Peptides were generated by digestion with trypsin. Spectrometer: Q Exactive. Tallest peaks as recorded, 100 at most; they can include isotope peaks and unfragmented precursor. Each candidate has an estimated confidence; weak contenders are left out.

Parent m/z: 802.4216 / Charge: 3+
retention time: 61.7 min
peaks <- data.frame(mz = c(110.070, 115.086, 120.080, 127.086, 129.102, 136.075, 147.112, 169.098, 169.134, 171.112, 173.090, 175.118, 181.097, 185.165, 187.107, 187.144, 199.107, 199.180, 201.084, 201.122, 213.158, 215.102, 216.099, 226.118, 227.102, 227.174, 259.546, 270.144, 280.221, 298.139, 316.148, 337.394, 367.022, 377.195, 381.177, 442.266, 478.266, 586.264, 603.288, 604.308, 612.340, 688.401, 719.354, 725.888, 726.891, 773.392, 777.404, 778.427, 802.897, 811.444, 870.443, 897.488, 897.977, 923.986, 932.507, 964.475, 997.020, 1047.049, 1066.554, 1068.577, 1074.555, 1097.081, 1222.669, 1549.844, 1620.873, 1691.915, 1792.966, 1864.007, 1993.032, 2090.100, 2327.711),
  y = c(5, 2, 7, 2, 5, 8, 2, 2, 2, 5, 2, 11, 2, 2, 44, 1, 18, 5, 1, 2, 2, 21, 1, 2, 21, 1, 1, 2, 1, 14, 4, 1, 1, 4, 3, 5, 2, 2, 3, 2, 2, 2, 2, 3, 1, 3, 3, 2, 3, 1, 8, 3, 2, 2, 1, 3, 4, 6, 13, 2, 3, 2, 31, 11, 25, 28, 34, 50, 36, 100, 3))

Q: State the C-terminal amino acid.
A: R (arginine).

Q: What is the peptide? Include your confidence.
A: DVTPEATAAVIDRPVPGIPEAMR [confident, 99%]

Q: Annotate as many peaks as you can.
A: y1 = 175.118, y3 = 377.195, y5 = 603.288, y7 = 773.392, y8 = 870.443, y10 = 1066.554, y11 = 1222.669, y13++ = 725.888, y14 = 1549.844, y15 = 1620.873, y16 = 1691.915, y17 = 1792.966, y18 = 1864.007, y18++ = 932.507, y19 = 1993.032, y19++ = 997.020, y20 = 2090.100, b2 = 215.102, b3 = 316.148, y5-NH3 = 586.264, y18-NH3++ = 923.986, b3-H2O = 298.139, a2 = 187.107, int. AV = 171.112, int. AT = 173.090, int. TP-H2O = 181.097, int. VI-CO = 185.165, int. TP = 199.107, int. VT = 201.122, int. VI = 213.158, int. PE = 227.102

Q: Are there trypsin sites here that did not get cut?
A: Zero.

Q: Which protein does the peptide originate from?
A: Molybdopterin adenylyltransferase (HMPREF9195_00631, A0AA87TFW2, Treponema medium), residues 114 to 136.